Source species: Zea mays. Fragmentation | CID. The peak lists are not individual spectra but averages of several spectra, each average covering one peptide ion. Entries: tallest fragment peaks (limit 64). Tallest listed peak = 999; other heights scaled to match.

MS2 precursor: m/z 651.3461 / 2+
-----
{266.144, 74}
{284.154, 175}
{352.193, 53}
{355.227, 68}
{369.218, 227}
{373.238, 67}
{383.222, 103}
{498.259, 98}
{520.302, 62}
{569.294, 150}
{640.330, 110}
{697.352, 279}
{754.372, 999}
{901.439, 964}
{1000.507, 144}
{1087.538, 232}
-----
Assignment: LTSVFGGAAEPPR
Estimated confidence: 99%
Mods: none | Chemical formula: C58H92N16O18 | Explained intensity: 93% | Bond coverage: 9 of 12 | Order not shown by the fragments: L1-T2, P11-R13
Ion assignments:
-----
{266.144, 74} none
{284.154, 175} b3-18
{352.193, 53} y3-17
{355.227, 68} none
{369.218, 227} y3
{373.238, 67} none
{383.222, 103} b4-18
{498.259, 98} y4
{520.302, 62} none
{569.294, 150} y5
{640.330, 110} y6
{697.352, 279} y7
{754.372, 999} y8
{901.439, 964} y9
{1000.507, 144} y10
{1087.538, 232} y11
-----